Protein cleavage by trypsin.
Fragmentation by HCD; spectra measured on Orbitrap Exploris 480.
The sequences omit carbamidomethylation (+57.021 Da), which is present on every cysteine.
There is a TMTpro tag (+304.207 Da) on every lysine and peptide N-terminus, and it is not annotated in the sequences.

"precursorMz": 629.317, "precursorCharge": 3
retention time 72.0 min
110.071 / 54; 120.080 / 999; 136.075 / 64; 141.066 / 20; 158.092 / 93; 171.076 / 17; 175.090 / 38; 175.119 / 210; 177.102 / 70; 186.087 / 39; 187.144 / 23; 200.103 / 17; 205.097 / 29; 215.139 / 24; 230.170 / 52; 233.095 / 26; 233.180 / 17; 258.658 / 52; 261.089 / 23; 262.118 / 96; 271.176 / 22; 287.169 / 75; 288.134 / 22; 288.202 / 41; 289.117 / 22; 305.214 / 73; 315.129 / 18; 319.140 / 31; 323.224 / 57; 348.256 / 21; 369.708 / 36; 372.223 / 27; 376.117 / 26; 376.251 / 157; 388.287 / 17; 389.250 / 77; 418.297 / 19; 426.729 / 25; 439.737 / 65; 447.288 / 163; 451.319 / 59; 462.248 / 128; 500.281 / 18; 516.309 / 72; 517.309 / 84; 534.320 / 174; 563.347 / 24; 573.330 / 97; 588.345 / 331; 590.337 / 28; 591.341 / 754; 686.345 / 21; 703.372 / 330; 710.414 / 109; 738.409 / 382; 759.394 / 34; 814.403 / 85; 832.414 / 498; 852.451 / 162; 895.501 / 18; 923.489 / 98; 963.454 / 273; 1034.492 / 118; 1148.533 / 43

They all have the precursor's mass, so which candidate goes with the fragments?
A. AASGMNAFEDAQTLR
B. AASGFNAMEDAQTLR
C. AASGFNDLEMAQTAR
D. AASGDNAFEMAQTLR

B fits best. Matches among the b and y ions: 11 for A, 17 for B, 9 for C and 9 for D.

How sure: very high
Peaks accounted for:
120.080,imm. F
158.092,y1-17
175.119,y1
177.102,int GF-28
186.087,int NA
187.144,int TL-28
200.103,int AQ
205.097,int GF
215.139,int TL
233.095,int ME-28
261.089,int ME
262.118,int FN
271.176,y2-17
288.202,y2
305.214,cleaved tag
315.129,int DAQ
319.140,int GFN
348.256,a1
372.223,y3-17
376.117,int MED
376.251,b1
389.250,y3
447.288,b2
500.281,y4-17
516.309,b3-18
517.309,y4
534.320,b3
563.347,a4
573.330,b4-18
588.345,y5
591.341,b4
686.345,y6-17
703.372,y6
710.414,a5
738.409,b5
814.403,y7-18
832.414,y7
852.451,b6
923.489,b7
963.454,y8
1034.492,y9
1148.533,y10